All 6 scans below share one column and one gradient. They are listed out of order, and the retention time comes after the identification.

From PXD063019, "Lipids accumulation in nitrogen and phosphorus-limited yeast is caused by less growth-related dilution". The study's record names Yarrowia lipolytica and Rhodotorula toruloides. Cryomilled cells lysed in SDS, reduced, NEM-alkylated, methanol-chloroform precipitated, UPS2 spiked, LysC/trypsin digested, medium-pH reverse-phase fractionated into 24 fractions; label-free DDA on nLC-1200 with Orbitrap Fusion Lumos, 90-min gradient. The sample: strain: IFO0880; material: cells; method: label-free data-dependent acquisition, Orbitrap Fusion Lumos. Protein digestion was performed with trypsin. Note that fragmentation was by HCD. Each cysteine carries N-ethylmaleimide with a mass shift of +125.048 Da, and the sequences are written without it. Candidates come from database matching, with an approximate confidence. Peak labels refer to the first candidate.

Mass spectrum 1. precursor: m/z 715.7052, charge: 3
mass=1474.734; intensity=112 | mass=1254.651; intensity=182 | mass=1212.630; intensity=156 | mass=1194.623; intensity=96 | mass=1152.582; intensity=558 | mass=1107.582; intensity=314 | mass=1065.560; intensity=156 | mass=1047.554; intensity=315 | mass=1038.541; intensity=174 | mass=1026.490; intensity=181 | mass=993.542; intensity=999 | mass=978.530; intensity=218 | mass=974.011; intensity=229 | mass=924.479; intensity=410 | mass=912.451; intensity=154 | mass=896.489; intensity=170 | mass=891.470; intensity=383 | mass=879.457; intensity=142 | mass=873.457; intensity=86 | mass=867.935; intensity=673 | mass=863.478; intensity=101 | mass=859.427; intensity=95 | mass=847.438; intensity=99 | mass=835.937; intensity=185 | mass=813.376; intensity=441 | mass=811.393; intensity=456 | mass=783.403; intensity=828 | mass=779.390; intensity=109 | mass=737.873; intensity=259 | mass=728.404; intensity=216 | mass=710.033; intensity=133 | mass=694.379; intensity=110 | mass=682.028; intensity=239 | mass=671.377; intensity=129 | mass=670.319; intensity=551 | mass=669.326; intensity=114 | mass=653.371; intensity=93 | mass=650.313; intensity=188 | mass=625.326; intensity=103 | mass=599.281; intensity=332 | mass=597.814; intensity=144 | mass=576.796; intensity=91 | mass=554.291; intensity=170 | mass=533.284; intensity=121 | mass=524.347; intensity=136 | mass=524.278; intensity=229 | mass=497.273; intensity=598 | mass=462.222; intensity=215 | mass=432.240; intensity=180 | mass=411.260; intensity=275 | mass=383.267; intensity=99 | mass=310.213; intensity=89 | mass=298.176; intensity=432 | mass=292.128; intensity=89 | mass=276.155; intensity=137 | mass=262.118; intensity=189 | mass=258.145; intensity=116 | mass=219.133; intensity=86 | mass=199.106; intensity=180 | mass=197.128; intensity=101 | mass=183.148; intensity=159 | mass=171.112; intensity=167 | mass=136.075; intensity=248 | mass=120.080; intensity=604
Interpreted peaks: 276.155 = y2; 462.222 = y4; 599.281 = y5; 670.319 = y6; 783.403 = y7; 896.489 = y8; 993.542 = y9; 497.273 = y9^2; 1107.582 = y10; 554.291 = y10^2; 1254.651 = y11; 1474.734 = y13; 737.873 = y13^2; 811.393 = y14^2; 867.935 = y15^2; 924.479 = y16^2; 974.011 = y17^2; 682.028 = y18^3; 199.106 = b2; 298.176 = b3; 411.260 = b4; 524.347 = b5; 671.377 = b6; 728.404 = b7; 891.470 = b8; 1038.541 = b9; 1152.582 = b10; 258.145 = y2-H2O; 879.457 = y8-NH3; 779.390 = y14-CH4SO^2; 835.937 = y15-CH4SO^2; 859.427 = y15-NH3^2; 653.371 = b6-H2O; 873.457 = b8-H2O; 171.112 = a2; 383.267 = a4; 863.478 = a8; 694.379 = parent-CH4SO^3; 710.033 = parent-NH3^3; 197.128 = internal PV; 262.118 = internal FN; 310.213 = internal PVI; 120.080 = imm(F); 136.075 = imm(Y)
Match: TPVILM(ox)GYFNPLLAHGEEK - 95%
Elution time: 78.4 minutes

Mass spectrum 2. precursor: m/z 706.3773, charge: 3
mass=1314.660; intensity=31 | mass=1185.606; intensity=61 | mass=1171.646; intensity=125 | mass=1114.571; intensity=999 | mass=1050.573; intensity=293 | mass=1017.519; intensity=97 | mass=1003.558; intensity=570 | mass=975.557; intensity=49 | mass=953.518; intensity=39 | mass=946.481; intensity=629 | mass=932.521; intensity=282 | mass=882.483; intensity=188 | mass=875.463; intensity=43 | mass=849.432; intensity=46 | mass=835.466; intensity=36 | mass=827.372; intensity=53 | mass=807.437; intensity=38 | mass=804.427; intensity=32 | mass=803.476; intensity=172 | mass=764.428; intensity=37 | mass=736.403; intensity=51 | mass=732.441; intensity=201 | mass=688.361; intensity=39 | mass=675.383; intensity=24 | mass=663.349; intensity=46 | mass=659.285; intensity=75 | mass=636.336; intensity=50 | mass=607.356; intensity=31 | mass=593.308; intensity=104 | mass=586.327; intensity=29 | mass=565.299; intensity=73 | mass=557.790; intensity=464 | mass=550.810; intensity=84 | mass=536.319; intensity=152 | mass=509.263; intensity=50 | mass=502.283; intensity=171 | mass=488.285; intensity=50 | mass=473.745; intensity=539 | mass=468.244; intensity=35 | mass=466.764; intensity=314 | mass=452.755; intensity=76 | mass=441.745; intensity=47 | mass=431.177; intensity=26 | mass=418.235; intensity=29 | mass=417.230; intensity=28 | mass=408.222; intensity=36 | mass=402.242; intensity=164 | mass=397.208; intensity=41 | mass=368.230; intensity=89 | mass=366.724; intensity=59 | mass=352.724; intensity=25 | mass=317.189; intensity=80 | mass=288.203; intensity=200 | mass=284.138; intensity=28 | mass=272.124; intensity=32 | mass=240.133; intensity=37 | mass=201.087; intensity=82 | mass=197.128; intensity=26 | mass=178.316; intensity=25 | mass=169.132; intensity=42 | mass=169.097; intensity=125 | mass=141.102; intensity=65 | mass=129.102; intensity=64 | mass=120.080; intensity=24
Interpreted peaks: 288.203 = y2; 663.349 = y5; 849.432 = y6; 946.481 = y7; 473.745 = y7^2; 1017.519 = y8; 509.263 = y8^2; 1114.571 = y9; 557.790 = y9^2; 1185.606 = y10; 593.308 = y10^2; 1314.660 = y11; 368.230 = b4; 536.319 = b6; 317.189 = b7^2; 732.441 = b8; 366.724 = b8^2; 803.476 = b9; 402.242 = b9^2; 932.521 = b10; 466.764 = b10^2; 1003.558 = b11; 502.283 = b11^2; 550.810 = b12^2; 1171.646 = b13; 586.327 = b13^2; 882.483 = y7-CH4SO; 441.745 = y7-CH4SO^2; 953.518 = y8-CH4SO; 1050.573 = y9-CH4SO; 975.557 = a11; 141.102 = internal PA-CO; 169.097 = internal PA; 169.132 = internal PV-CO; 197.128 = internal PV; 201.087 = internal AE; 240.133 = internal PAA; 272.124 = internal AEA; 284.138 = internal PW; 397.208 = internal PVAE; 408.222 = internal PAAPA; 431.177 = internal PWM(ox); 468.244 = internal PVAEA; 565.299 = internal PAPVAE; 659.285 = internal PWM(ox)ID
Match: KPAAPAPVAEAPAPWM(ox)IDLR - 99%
Elution time: 69.7 minutes

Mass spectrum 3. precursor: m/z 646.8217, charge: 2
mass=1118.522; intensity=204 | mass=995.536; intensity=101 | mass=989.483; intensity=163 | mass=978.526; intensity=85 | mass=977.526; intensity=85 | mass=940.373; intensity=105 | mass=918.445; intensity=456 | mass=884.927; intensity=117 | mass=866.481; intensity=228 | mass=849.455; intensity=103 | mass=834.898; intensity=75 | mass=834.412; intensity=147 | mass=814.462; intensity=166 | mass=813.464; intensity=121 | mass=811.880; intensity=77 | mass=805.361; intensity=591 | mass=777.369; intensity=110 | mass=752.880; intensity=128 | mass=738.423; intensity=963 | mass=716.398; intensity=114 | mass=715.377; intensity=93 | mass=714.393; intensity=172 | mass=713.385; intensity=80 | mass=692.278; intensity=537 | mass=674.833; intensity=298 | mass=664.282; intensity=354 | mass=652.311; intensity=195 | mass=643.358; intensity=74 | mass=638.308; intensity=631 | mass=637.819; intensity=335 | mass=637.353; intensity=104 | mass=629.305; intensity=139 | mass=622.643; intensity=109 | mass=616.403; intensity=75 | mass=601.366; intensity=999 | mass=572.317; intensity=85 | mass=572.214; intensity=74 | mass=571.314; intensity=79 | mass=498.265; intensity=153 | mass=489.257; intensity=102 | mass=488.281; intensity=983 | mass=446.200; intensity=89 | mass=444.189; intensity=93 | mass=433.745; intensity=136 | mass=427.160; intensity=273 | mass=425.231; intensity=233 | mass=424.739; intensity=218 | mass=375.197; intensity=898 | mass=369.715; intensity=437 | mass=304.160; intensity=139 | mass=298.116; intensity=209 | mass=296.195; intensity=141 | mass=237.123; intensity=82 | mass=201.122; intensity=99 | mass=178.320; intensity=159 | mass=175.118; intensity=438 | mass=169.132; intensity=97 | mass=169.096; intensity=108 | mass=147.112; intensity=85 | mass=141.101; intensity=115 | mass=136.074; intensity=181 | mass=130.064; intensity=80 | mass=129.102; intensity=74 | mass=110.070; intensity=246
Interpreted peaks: 175.118 = y1; 304.160 = y2; 375.197 = y3; 488.281 = y4; 601.366 = y5; 738.423 = y6; 369.715 = y6^2; 866.481 = y7; 433.745 = y7^2; 498.265 = y8^2; 298.116 = b2; 427.160 = b3; 692.278 = b5; 805.361 = b6; 918.445 = b7; 989.483 = b8; 1118.522 = b9; 849.455 = y7-NH3; 424.739 = y7-H2O^2; 425.231 = y7-NH3^2; 489.257 = y8-H2O^2; 664.282 = a5; 777.369 = a6; 637.819 = parent-H2O^2; 638.308 = parent-NH3^2; 444.189 = internal WEQ; 110.070 = imm(H)
Match: (pyro)-QWEQHLIAER - 99%
Elution time: 57.9 minutes

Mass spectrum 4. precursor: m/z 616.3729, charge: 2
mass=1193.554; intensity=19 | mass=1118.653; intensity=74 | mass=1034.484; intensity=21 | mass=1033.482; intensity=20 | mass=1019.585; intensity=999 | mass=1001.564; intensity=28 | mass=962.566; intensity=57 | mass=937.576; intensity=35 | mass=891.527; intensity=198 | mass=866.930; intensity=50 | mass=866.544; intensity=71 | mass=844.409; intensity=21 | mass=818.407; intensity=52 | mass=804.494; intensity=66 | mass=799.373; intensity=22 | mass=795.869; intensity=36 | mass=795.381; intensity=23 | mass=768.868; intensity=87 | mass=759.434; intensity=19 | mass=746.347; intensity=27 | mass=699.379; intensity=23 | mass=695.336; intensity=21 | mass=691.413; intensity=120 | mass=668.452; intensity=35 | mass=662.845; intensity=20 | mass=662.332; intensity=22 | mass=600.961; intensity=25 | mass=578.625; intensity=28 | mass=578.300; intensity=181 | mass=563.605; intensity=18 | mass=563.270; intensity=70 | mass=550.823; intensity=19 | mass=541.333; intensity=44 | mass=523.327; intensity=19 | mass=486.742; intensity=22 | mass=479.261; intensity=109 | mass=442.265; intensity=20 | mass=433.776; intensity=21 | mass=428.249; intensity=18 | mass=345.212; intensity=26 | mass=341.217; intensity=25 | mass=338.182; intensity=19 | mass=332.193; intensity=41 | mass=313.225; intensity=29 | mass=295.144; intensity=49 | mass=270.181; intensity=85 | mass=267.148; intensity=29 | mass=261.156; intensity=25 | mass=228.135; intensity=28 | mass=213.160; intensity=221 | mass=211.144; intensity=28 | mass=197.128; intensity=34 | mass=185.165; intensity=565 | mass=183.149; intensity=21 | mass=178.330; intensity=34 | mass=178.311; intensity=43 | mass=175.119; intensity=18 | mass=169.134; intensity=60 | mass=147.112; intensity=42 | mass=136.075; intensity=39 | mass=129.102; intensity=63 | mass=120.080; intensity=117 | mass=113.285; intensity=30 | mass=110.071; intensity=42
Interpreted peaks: 147.112 = y1; 261.156 = y2; 332.193 = y3; 479.261 = y4; 691.413 = y6; 804.494 = y7; 891.527 = y8; 962.566 = y9; 1019.585 = y10; 1118.653 = y11; 213.160 = b2; 270.181 = b3; 341.217 = b4; 428.249 = b5; 541.333 = b6; 129.102 = y1-H2O; 1001.564 = y10-H2O; 550.823 = y11-H2O^2; 523.327 = b6-H2O; 185.165 = a2; 313.225 = a4; 228.135 = internal VGA; 120.080 = imm(F)
Match: LVGASLLVFANK - 99%
Elution time: 78.0 minutes

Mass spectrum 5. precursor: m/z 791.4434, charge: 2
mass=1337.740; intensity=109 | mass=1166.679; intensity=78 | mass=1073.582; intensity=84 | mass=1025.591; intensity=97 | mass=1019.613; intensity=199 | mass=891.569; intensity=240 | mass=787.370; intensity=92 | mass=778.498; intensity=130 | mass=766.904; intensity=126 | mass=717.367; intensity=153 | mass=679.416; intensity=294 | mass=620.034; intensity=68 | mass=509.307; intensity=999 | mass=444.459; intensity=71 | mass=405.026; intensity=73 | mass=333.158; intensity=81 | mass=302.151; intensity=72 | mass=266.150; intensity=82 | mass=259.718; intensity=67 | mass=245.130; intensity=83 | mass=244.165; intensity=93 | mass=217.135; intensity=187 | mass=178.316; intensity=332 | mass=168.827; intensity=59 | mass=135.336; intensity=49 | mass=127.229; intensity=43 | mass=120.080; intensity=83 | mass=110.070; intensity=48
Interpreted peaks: 244.165 = y2; 509.307 = y5; 679.416 = y7; 891.569 = y9; 1019.613 = y10; 1166.679 = y11; 1337.740 = y13; 245.130 = b2; 302.151 = b3; 1073.582 = b10; 787.370 = b7-NH3; 217.135 = a2; 266.150 = internal PPA; 120.080 = imm(F)
Match: MLGNFQLVGIPPAPK - 99%
Elution time: 80.4 minutes

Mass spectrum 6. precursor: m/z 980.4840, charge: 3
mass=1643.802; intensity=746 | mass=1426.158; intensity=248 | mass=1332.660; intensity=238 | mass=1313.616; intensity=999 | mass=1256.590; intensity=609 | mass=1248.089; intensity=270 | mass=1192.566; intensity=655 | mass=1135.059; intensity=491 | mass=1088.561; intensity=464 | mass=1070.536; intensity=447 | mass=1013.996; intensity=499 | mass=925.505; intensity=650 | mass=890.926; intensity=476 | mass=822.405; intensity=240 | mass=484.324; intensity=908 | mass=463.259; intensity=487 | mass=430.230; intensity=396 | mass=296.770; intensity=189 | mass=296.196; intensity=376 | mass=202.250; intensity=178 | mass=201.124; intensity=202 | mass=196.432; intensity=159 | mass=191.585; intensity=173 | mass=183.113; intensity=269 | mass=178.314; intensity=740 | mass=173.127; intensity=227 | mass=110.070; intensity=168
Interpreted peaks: 484.324 = y4; 925.505 = y8; 463.259 = y8^2; 1088.561 = y9; 1332.660 = y11; 1643.802 = y14; 822.405 = y14^2; 890.926 = y15^2; 1013.996 = y17^2; 1070.536 = y18^2; 1135.059 = y19^2; 1192.566 = y20^2; 1256.590 = y21^2; 1313.616 = y22^2; 201.124 = b2; 1248.089 = y21-NH3^2; 183.113 = b2-H2O; 296.196 = b3-H2O; 173.127 = a2; 110.070 = imm(H)
Match: VTLNQDEIFVHPVDEDYPTQDPVLR - 99%
Elution time: 74.7 minutes